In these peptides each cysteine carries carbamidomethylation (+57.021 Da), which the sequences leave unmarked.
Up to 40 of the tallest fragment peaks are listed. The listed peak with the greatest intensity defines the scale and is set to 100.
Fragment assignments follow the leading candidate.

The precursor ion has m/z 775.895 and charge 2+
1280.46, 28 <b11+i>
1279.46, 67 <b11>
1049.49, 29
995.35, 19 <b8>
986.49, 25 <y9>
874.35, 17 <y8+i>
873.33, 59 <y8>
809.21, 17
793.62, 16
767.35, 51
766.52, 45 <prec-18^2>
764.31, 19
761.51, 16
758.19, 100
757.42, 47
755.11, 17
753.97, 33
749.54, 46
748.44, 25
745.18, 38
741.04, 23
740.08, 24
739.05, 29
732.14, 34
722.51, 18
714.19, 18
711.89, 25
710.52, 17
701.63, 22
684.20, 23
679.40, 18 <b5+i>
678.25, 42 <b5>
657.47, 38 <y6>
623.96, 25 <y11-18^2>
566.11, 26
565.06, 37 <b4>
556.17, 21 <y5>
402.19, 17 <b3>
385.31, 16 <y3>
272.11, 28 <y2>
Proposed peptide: [Delta:H(2)C(2)]-LFDYLTDTGNLPR
ID confidence: fairly confident
Competing matches: n/a
Modifications: an acetaldehyde adduct on the N-terminus
Calculated mass: 1549.7777 Da
Explained intensity: 41%
Backbone bonds with an ion: 7 of 12
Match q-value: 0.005
Protein match: Bacterial non-heme ferritin (ftnA, P0A9A0)
Protein's organism: Escherichia coli
Observed mass: 1549.775 Da
Order not fixed by the main ion series: L1-D3, T6-D7, G9-N10, P12-R13

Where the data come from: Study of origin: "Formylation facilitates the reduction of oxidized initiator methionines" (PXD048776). The biological material was derived from Escherichia coli. The sample: method: C18 nanoLC, Orbitrap Fusion Lumos, positive mode, DDA CID. Digestion enzyme: trypsin. The spectra were recorded with CID fragmentation. Fragments were measured at unit resolution, so match them within 0.5 m/z.